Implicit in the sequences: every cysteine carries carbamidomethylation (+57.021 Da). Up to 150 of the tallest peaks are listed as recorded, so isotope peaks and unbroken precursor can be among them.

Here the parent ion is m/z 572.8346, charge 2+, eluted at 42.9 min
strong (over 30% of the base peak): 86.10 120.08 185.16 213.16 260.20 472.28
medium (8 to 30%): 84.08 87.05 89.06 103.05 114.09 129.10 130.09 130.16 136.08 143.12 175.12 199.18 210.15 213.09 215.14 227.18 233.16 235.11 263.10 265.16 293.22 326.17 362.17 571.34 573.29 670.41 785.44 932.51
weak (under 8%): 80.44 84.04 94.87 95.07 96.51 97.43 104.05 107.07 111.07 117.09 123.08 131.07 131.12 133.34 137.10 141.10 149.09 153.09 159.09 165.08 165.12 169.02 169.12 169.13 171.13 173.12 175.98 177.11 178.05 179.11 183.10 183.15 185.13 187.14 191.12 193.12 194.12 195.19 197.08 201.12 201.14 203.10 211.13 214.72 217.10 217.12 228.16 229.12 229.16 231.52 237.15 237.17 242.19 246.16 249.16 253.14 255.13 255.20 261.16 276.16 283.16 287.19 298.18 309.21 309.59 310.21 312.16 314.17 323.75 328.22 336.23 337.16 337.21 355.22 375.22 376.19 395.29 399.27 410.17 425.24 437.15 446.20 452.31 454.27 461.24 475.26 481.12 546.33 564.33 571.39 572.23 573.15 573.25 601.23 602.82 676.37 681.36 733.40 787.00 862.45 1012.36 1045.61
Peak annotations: [(260.20, "y2 +IK"), (375.22, "y3 +D"), (472.28, "y4 +P"), (670.41, "y6 +VV"), (785.44, "y7 +D"), (932.51, "y8 +F"), (213.16, "b2 +VL"), (475.26, "b4 +FD"), (129.10, "y1-H2O"), (130.09, "y1-NH3"), (242.19, "y2-H2O"), (454.27, "y4-H2O"), (185.16, "a2"), (564.33, "precursor-NH3++"), (201.12, "int. DI-CO"), (213.09, "int. PD"), (229.12, "int. DI"), (233.16, "int. LF-CO"), (235.11, "int. FD-CO"), (261.16, "int. LF"), (263.10, "int. FD"), (312.16, "int. VPD"), (314.17, "int. DVV"), (326.17, "int. PDI"), (362.17, "int. FDV"), (376.19, "int. LFD"), (425.24, "int. VPDI"), (461.24, "int. FDVV"), (84.08, "imm. K-NH3"), (86.10, "imm. L/I"), (120.08, "imm. F")]
Possible sequences:
  VLFDVVPDIK, probability 0.99
Precursor error: +0.6 ppm
Share of listed intensity explained: 57%
Cleavages seen: 6 of 9
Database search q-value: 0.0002
Protein match: ZFYVE26-like TPR repeats domain-containing protein (LOC112295824, A0A2K1IWX3)
Residues: 651-660
Residues whose order the peaks leave open: V1-L2, I9-K10

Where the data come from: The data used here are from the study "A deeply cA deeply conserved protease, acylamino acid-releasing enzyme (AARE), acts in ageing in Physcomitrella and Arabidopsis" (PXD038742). Sample conditions: organism: Physcomitrella patens. Proteins were digested with trypsin. MS/MS acquired on Q Exactive.